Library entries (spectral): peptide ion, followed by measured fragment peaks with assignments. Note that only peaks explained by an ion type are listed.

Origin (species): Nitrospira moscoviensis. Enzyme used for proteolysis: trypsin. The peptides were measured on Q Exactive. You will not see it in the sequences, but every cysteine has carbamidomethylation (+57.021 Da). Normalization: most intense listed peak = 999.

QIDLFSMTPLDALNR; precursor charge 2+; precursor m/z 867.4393
120.080(934) <immonium F>|175.118(999) <y1>|214.154(660) <a2>|225.122(316) <b2-NH3>
242.149(297) <b2>|326.170(281) <int PLD>|339.165(541) <b3-H2O>|340.146(368) <b3-NH3>
357.176(416) <b3>|452.252(223) <b4-H2O>|453.237(246) <b4-NH3>|473.281(971) <y4>
798.445(733) <y7>|899.491(239) <y8>|1030.530(242) <y9>|1117.557(715) <y10>
1264.626(471) <y11>|1492.739(274) <y13>
Estimated confidence: 90%